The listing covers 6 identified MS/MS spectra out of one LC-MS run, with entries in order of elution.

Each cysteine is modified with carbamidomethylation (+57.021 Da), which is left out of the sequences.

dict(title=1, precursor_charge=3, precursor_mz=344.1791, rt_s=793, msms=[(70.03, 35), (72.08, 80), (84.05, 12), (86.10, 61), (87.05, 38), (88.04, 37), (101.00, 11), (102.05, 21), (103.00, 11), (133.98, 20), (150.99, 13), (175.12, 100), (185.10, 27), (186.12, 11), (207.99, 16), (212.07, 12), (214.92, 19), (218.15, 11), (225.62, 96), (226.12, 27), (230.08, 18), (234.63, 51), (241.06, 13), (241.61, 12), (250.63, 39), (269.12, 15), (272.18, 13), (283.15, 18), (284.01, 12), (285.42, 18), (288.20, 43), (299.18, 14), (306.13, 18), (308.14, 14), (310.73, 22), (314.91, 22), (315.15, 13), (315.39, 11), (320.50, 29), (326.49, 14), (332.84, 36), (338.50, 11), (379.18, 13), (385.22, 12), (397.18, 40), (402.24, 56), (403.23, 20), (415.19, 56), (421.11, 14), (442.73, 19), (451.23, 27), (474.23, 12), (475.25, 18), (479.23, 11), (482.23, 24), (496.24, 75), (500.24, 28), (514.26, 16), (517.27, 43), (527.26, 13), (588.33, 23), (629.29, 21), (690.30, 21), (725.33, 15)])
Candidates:
  EREVDNIR (confidence 98%)
PTMs: none
Molecular formula: C41H71N15O16
Calculated mass: 1029.5203 Da
Bond coverage: 5 of 7
Protein: A-type ATP synthase subunit C (atpC, I3R1C9)
Species: Haloferax mediterranei
Observed mass: 1029.515 Da
Matched peaks:
175.12 y1
288.20 y2
402.24 y3
517.27 y4
415.19 b3
514.26 b4
629.29 b5
315.15 b5++
385.22 y3-NH3
500.24 y4-NH3
250.63 y4-NH3++
442.73 y7-NH3++
269.12 b2-NH3
397.18 b3-H2O
496.24 b4-H2O
725.33 b6-H2O
102.05 a1
338.50 parent-NH3+++
72.08 imm. V
86.10 imm. L/I
87.05 imm. N
88.04 imm. D

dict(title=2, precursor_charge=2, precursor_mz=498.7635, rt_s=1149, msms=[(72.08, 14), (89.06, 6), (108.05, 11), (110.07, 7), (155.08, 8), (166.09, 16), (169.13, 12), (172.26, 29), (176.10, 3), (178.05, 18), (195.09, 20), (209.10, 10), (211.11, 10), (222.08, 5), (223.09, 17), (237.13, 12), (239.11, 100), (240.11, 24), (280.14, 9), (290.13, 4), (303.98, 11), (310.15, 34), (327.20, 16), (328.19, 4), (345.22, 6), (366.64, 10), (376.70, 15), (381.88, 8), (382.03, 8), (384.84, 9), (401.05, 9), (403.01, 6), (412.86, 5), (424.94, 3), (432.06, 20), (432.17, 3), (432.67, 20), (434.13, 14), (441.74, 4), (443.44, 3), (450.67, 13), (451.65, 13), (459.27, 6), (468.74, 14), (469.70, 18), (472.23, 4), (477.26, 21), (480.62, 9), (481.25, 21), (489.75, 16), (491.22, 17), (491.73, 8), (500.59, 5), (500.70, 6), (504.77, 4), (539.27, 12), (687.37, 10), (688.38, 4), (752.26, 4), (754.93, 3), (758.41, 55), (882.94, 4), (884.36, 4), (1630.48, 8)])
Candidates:
  THAEVNLGR (confidence 90%)
PTMs: none
Molecular formula: C41H69N15O14
Calculated mass: 995.5148 Da
Bond coverage: 4 of 8
Protein: Large ribosomal subunit protein eL18 (rpl18A, I3R8A5)
Species: Haloferax mediterranei
Observed mass: 995.512 Da
Matched peaks:
345.22 y3
459.27 y4
687.37 y6
758.41 y7
239.11 b2
310.15 b3
328.19 y3-NH3
211.11 a2
489.75 parent-H2O++
327.20 int. VNL
72.08 imm. V

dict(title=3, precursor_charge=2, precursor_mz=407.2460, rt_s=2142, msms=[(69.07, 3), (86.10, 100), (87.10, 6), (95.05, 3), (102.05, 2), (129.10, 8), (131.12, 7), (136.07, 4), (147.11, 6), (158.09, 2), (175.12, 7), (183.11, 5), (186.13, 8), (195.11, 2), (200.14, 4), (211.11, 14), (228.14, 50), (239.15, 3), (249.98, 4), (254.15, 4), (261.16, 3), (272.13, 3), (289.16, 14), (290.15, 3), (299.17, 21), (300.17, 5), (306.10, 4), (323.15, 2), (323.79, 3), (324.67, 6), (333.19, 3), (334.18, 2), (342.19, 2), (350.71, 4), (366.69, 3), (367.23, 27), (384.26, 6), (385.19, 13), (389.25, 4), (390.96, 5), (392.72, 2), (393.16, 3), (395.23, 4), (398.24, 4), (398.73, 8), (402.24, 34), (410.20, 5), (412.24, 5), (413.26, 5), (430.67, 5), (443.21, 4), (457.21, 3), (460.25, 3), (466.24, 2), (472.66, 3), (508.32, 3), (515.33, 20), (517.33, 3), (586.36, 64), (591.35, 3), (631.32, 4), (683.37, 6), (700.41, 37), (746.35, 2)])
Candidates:
  INALLNR (confidence 90%)
PTMs: none
Molecular formula: C35H64N12O10
Calculated mass: 812.4868 Da
Bond coverage: 6 of 6
Protein: Phage-shock protein (pspA, I3R7X6)
Species: Haloferax mediterranei
Observed mass: 812.477 Da
Matched peaks:
175.12 y1
289.16 y2
402.24 y3
515.33 y4
586.36 y5
700.41 y6
350.71 y6++
228.14 b2
299.17 b3
272.13 y2-NH3
211.11 b2-NH3
395.23 b4-NH3
508.32 b5-NH3
200.14 a2
86.10 imm. L/I

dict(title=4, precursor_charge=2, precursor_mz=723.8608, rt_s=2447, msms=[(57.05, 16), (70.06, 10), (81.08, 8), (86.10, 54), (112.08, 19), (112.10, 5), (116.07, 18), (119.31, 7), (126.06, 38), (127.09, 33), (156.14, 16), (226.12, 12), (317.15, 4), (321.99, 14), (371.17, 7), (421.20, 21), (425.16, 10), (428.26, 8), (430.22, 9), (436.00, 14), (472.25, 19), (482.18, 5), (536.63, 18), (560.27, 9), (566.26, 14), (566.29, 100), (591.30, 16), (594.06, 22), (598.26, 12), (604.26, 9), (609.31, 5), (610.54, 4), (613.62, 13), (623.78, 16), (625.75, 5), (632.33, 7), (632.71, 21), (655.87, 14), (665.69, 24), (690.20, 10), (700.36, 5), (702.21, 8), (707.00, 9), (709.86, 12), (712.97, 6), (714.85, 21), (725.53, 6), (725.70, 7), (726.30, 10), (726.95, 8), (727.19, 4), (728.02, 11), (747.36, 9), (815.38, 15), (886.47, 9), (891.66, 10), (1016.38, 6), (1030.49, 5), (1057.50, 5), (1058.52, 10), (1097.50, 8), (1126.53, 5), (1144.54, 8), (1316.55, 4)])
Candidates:
  LSDLRDDLESQR (confidence 90%)
PTMs: none
Molecular formula: C58H99N19O24
Calculated mass: 1445.7110 Da
Bond coverage: 5 of 11
Protein: HEAT repeat domain-containing protein (HFX_1018, I3R3C6)
Species: Haloferax mediterranei
Observed mass: 1445.707 Da
Matched peaks:
632.33 y5
747.36 y6
566.29 y9++
700.36 b6
815.38 b7
1057.50 b9
1144.54 b10
1126.53 b10-H2O
714.85 parent-H2O++
472.25 int. SDLR
86.10 imm. L/I
112.08 imm. R-NH3

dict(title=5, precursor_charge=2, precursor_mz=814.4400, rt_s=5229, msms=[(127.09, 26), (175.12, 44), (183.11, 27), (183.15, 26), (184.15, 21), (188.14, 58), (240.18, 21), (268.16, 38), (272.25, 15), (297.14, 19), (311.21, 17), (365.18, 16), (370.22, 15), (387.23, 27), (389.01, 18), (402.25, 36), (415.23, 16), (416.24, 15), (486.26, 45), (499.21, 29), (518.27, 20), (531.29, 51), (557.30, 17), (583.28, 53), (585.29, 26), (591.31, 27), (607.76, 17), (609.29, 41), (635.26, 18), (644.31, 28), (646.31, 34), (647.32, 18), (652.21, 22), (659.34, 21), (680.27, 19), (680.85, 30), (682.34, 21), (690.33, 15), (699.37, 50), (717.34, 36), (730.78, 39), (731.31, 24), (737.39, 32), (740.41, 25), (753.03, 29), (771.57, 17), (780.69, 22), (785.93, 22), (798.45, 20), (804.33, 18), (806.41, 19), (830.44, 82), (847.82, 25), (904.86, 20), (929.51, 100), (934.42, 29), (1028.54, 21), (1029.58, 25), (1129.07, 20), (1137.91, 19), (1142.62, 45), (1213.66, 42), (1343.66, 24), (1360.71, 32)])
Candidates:
  GPIFANVVLADEINR (confidence 99%)
PTMs: none
Molecular formula: C73H118N20O22
Calculated mass: 1626.8730 Da
Bond coverage: 12 of 14
Observed mass: 1626.865 Da
Matched peaks:
175.12 y1
402.25 y3
531.29 y4
646.31 y5
717.34 y6
830.44 y7
929.51 y8
1142.62 y10
1213.66 y11
1360.71 y12
737.39 y13++
785.93 y14++
268.16 b3
415.23 b4
798.45 b8
583.28 b6-NH3
682.34 b7-NH3
127.09 a2

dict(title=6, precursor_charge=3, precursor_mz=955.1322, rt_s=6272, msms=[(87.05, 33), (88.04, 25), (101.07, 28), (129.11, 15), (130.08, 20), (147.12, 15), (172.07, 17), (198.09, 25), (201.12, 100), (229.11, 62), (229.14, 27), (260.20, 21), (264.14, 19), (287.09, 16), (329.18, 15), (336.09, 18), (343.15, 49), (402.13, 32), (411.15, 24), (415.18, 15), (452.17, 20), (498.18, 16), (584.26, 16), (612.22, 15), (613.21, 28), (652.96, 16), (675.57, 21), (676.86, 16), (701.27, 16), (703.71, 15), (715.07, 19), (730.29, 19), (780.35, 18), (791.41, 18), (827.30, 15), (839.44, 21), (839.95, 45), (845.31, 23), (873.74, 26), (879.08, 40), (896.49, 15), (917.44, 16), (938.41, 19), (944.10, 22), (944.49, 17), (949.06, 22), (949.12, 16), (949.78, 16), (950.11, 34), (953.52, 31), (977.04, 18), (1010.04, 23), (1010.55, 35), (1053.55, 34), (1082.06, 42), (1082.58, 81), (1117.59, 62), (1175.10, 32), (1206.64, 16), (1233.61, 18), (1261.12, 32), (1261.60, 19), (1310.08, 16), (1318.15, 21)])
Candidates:
  DLNGDDAGSIDLPEVFETAYRPDLIK (confidence 90%)
PTMs: none
Molecular formula: C126H195N31O45
Calculated mass: 2862.3923 Da
Bond coverage: 12 of 25
Protein: Large ribosomal subunit protein uL4 (rpl4LP, I3R7Q8)
Species: Haloferax mediterranei
Observed mass: 2862.375 Da
Matched peaks:
147.12 y1
260.20 y2
676.86 y11++
839.44 y14++
953.52 y16++
1010.04 y17++
1053.55 y18++
1082.06 y19++
1117.59 y20++
1175.10 y21++
1261.12 y23++
1318.15 y24++
229.11 b2
343.15 b3
701.27 b7
130.08 y1-NH3
944.49 y16-H2O++
498.18 b5-NH3
612.22 b6-H2O
613.21 b6-NH3
827.30 b9-H2O
88.04 a1
201.12 a2
949.12 parent-H2O+++
172.07 int. NG
329.18 int. AGSI
87.05 imm. N

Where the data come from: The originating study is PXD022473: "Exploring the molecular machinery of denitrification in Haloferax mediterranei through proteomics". The sample is from Haloferax mediterranei ATCC 33500. Recorded for this sample: strain: R-4 (ATCC 33500); material: membrane fraction (detergent micelles); genotype: wild type; treatment: anaerobic with 50 mM nitrate (denitrifying); time: 6 days anaerobic incubation; medium: 20% salt water with 0.5% yeast extract; extract: Triton X-100 solubilised membrane proteins; method: reversed-phase peptide LC, positive ESI QTOF, Auto MS/MS. The peptides come from proteins digested with trypsin. Fragmentation type: CID.